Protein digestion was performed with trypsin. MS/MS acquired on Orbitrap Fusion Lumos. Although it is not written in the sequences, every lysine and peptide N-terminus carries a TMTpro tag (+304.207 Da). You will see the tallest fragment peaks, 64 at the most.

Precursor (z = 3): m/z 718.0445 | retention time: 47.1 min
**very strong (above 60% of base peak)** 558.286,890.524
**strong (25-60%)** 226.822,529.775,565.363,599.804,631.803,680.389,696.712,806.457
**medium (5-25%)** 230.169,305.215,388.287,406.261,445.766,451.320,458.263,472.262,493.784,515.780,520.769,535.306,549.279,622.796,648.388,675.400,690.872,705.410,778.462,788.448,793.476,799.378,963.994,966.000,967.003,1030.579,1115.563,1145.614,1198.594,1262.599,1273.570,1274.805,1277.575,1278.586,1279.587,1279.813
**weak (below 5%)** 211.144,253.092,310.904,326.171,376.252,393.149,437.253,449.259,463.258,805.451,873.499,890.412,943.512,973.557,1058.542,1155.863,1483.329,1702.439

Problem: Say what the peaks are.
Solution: y1 +K (451.320), y2 +N (565.363), y3 +D (680.389), y4 +L (793.476), y5 +P (890.524), y5^2 (445.766), b1 +T (406.261), b2 +E (535.306), b3 +I (648.388), b4 +G (705.410), b5 +T (806.457), b6 +H (943.512), b6^2 (472.262), b7 +D (1058.542), b7^2 (529.775), b8 +G (1115.563), b8^2 (558.286), b9 +M(+15.99) (1262.599), b9^2 (631.803), y5-NH3 (873.499), y5-NH3^2 (437.253), y6-CH4SO (973.557), y7-CH4SO (1030.579), y8-CH4SO (1145.614), b5-H2O (788.448), b6-H2O^2 (463.258), b7-H2O^2 (520.769), b8-H2O^2 (549.279), b9-CH4SO (1198.594), b9-H2O^2 (622.796), a5 (778.462), parent-CH4SO^3 (696.712), internal-PL (211.144), internal-HD (253.092), internal-PLD (326.171), tag ion (305.215)

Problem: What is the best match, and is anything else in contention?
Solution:
- TEIGTHDGM(+15.99)PLDNK, near certain, 99%

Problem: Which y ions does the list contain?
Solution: y1, y2, y3, y4 and y5.

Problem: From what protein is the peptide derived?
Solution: NADH dehydrogenase I chain G (nuoG, Q6MIR8), residues 153 to 166.